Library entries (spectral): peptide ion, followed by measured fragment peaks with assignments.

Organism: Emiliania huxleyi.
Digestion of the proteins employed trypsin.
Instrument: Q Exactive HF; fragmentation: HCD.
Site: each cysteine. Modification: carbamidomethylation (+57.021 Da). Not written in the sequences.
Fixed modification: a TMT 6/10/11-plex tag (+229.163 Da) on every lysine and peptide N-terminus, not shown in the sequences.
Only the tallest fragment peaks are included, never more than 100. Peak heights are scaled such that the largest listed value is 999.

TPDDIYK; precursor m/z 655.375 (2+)
100.10  12
110.07  28
120.08  20
136.08  35 [immonium Y]
141.10  11
143.12  10
155.13  11
156.12  11
158.09  23
159.09  21
173.15  148
175.12  53
175.16  42
176.16  96
179.05  12
185.09  20
186.15  84
188.16  94
201.12  11
213.09  36
221.16  10
222.16  11
229.17  40
230.17  999 [whole tag]
247.20  21
248.18  91
259.11  21
259.20  45
269.09  12
273.21  29
287.10  16
287.19  134
289.21  19
301.21  20
301.24  21
303.22  193 [a(1)]
313.21  12
313.24  17
315.26  15
317.20  46
321.19  61
328.11  84 [internal PDD]
329.24  15
330.21  11
331.22  208 [b(1)]
331.25  11
335.19  14
343.21  11
343.25  21
344.21  21
346.23  10
349.24  10
359.21  12
359.25  10 [y(1)-17]
374.22  60
375.27  11
376.28  285 [y(1)]
391.73  19
413.20  28
441.20  15 [internal PDDI]
445.30  63
457.30  11
471.31  14
473.29  59
489.36  11
499.27  12
539.34  130 [y(2)]
542.35  11
543.30  57 [b(3)]
572.36  13
591.35  14
614.30  14
652.42  102 [y(3)]
658.33  97 [b(4)]
767.45  54 [y(4)]
771.41  13 [b(5)]
934.47  10 [b(6)]
979.53  83 [y(6)]
Match probability: 0.95

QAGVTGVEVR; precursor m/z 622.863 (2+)
100.10  21
102.06  26 [immonium E]
110.07  39
112.09  58 [immonium R-17]
115.09  65
116.07  78
136.08  13
141.07  10 [internal TG-18]
142.10  148
157.10  38 [internal GV]
157.11  46 [y(1)-18]
158.09  234 [y(1)-17]
159.08  23 [internal TG]
169.06  36
173.15  115
175.12  719 [y(1)]
175.16  35
176.16  103
183.11  67 [internal VT-18]
186.09  12
186.15  111
188.16  97
201.12  56 [internal VT]
211.11  25 [internal VE-18]
213.12  21
214.16  25
215.14  33
229.12  35 [internal VE]
229.17  51
230.17  995 [whole tag]
239.15  45
240.13  32 [internal GVT-18]
247.20  142
248.18  103
256.18  12 [y(2)-18]
257.16  141 [y(2)-17]
257.17  51
258.15  35 [internal GVT]
263.19  46
274.19  999 [y(2)]
279.18  12
286.14  13 [internal GVE]
297.19  21
311.17  21
317.20  21
325.19  25
329.18  21 [internal AGVT]
330.23  279 [a(1)]
331.22  41
334.70  96
340.13  12
345.20  12
351.19  11
358.23  545 [b(1)]
359.21  23
363.21  73
368.19  63
369.18  13
376.28  147
386.20  48 [y(3)-17]
387.19  35 [internal TGVE]
401.27  58 [a(2)]
403.23  12 [y(3)]
428.26  11
429.27  165 [b(2)]
447.31  79
457.28  13
471.31  11
486.29  268 [b(3)]
502.30  11 [y(4)]
513.34  26
542.29  13 [y(5)-17]
557.36  92 [a(4)]
559.32  38 [y(5)]
585.36  222 [b(4)]
600.85  21
613.86  12 [parent-18^2]
614.35  11 [parent-17^2]
642.38  13
659.39  29
660.37  41 [y(6)]
668.39  13 [b(5)-18]
686.40  66 [b(5)]
699.40  28
725.42  41 [b(6)-18]
743.43  215 [b(6)]
759.44  12 [y(7)]
814.50  48 [a(7)]
816.46  77 [y(8)]
842.49  116 [b(7)]
887.50  165 [y(9)]
943.54  26 [a(8)]
971.54  172 [b(8)]
998.53  12
1015.55  49
1072.58  24
1086.59  30
1087.59  126
1089.60  76
1090.60  102
Match probability: 0.99